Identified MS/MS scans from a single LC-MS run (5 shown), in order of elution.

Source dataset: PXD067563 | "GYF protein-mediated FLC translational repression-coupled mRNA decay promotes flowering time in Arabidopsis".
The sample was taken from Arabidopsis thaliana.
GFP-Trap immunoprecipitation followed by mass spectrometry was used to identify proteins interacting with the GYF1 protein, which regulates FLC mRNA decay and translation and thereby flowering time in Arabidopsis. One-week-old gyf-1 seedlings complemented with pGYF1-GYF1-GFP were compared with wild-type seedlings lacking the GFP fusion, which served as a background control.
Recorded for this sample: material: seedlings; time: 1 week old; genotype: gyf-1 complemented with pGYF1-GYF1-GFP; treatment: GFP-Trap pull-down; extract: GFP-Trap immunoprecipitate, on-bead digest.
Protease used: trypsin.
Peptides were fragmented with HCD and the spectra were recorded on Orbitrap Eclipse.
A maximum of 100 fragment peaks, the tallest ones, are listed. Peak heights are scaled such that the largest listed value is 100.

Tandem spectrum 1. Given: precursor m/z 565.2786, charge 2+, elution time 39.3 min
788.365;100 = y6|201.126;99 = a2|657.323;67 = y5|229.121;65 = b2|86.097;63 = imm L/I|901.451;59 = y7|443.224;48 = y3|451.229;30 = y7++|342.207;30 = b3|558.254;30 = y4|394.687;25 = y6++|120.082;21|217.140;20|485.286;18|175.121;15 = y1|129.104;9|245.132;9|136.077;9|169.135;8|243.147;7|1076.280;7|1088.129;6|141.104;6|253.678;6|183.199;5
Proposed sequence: DIIMVDHMR (prob. 99%)
Intensity explained: 83%; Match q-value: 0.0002; Stretches of unproven order: D1-I2, H7-M8

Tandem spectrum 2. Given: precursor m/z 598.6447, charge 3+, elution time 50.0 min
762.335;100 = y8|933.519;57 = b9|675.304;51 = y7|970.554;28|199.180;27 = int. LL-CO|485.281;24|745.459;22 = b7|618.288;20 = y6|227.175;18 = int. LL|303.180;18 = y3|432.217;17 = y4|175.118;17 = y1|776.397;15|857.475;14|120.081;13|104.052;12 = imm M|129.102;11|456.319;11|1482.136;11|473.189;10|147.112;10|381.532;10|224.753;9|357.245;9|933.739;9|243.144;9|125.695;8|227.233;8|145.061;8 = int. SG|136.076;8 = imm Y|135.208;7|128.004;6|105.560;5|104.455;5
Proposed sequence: KGLLYLGMGVSGGEEGAR (prob. 90%)
Intensity explained: 62%; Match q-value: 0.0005; Stretches of unproven order: K1-G7, M8-G9, G13-E14, G16-A17

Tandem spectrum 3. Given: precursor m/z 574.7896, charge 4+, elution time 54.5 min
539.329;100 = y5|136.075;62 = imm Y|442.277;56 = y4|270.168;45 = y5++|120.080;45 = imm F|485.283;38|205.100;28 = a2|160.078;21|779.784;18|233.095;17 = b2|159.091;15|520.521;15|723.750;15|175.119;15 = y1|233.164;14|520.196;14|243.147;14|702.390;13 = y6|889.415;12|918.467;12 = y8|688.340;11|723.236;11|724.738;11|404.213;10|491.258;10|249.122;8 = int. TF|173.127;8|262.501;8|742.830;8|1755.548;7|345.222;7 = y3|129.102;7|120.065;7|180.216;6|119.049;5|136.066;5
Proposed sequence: MTPTKPM(ox)VVETFSEYPPLGR (prob. 85%)
Intensity explained: 59%; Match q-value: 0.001; Stretches of unproven order: M1-T2, P3-F12, S13-E14, L18-G19

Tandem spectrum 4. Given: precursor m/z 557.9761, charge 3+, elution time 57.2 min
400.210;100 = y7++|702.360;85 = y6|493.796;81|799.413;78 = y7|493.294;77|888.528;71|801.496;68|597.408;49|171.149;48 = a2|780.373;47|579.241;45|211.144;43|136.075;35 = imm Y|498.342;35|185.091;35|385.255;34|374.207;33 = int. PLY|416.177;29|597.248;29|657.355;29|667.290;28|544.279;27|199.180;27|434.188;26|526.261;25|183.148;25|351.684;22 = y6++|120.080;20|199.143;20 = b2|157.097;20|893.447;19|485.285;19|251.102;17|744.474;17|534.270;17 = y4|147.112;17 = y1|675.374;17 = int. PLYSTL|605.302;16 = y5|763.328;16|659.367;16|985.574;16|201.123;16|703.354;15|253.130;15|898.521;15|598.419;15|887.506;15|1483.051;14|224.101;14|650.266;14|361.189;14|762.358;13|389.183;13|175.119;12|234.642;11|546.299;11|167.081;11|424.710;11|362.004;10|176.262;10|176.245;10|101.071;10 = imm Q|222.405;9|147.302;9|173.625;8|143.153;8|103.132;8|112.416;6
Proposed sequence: VVPLYSTLPPAMQQK (prob. 99%)
Intensity explained: 28%; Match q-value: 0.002; Stretches of unproven order: P3-L8, M12-Q14

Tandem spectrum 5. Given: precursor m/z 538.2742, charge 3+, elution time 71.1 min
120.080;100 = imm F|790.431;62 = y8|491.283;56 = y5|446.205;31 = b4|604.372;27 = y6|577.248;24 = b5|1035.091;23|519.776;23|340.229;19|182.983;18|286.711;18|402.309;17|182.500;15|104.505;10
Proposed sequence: TNMVMVFGEITTAAK (prob. 90%)
Intensity explained: 68%; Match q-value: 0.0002; Species: Arabidopsis thaliana; Stretches of unproven order: T1-V4, V6-F7, G8-E9, T11-K15